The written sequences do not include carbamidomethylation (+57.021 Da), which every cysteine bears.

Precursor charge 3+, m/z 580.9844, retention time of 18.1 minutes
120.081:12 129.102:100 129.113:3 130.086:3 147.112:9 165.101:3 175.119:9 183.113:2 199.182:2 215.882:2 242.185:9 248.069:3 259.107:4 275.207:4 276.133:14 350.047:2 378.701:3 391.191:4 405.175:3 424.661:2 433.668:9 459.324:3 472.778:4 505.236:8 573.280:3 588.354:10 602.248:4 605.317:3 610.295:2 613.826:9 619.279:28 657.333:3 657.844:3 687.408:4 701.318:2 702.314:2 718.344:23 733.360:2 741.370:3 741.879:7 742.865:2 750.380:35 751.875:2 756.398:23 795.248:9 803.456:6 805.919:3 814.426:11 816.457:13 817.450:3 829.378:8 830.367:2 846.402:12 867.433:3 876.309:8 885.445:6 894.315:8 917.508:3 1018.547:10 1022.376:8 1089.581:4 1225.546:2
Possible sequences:
#1 IKWSHATNSQEALKK 99%
Modified residues: none
Chemical formula: C77H125N23O23
Mass error: -0.3 ppm
Protein match: Menorin-like domain-containing protein (100115541, A0A7M7ILL9)
Residues: 38-52
Precursor neutral mass: 1739.931 Da
Order not fixed by the main ion series: W3-S4, S9-E11, A12-L13
Annotated peaks: y(1) 147.112, y(2) 275.207, y(4) 459.324, y(7) 803.456, y(8) 917.508, y(9) 1018.547, y(10) 1089.581, y(11)^2+ 613.826, y(13)^2+ 750.380, y(14)^2+ 814.426, b(2) 242.185, y(1)-18 129.102, y(1)-17 130.086, y(11)-17^2+ 605.317, y(13)-18^2+ 741.370, y(14)-17^2+ 805.919
Likely also present: SCYHCSVQVNNSER (3+, m/z 580.58): y(1) 175.119, b(2) 248.069, y(3) 391.191, y(4) 505.236, y(5) 619.279, y(6) 718.344, b(6) 795.248, y(7) 846.402, b(7) 894.315, b(8) 1022.376

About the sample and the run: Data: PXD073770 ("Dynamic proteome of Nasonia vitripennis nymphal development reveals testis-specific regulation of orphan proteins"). Sample from Nasonia vitripennis. The peptides result from digestion with trypsin. Note that the instrument was Q Exactive HF.